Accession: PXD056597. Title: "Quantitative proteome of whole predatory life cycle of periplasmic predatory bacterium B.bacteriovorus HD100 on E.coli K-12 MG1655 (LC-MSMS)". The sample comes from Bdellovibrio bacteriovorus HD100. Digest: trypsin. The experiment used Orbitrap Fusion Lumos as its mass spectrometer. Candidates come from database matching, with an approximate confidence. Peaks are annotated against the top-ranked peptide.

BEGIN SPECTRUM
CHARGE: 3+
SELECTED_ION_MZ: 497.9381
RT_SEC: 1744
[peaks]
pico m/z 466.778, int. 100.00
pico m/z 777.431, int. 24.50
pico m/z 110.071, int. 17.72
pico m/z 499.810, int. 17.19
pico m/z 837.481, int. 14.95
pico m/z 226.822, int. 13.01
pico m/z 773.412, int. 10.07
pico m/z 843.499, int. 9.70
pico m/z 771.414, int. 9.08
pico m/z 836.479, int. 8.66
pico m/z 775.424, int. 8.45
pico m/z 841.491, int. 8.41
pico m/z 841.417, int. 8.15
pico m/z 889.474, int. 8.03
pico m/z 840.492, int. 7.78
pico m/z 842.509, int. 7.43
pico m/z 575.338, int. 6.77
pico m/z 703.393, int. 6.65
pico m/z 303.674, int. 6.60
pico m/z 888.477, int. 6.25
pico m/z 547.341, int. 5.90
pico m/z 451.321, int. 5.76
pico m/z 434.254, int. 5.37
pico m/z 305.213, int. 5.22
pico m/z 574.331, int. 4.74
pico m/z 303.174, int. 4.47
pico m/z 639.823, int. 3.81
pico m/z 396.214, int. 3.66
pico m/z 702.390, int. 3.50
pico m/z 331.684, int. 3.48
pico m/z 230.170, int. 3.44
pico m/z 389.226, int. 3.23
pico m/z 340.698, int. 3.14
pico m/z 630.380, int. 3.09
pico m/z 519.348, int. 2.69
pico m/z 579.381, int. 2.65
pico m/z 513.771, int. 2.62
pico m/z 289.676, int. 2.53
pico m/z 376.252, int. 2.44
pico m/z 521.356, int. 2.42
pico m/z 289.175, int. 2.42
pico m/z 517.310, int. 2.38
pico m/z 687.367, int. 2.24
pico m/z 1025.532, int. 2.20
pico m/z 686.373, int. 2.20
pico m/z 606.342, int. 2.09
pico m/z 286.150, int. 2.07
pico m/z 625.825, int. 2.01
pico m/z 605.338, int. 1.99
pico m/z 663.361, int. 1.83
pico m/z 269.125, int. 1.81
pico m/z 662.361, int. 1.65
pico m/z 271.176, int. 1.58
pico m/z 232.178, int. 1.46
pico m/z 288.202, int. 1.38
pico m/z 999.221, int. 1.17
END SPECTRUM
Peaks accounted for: 288.202: y2 +IR | 517.310: y4 +TQ | 574.331: y5 +G | 702.390: y6 +Q | 605.338: b2 +[TMTpro]-YH | 303.174: b2++ | 662.361: b3 +G | 331.684: b3++ | 271.176: y2-NH3 | 110.071: H immonium | 305.213: tag ion
Candidate: [TMTpro]-YHGQQGTQIR 0.90
Mods: a TMTpro tag on the N-terminus | Formula: C58[13C]7H103N19[15N]2O19 | Monoisotopic mass: 1490.7915 Da | Intensity explained: 12% | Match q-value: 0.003 | Protein: PLD phosphodiesterase domain-containing protein (Bd1257, Q6MNJ6) | Observed mass: 1490.792 Da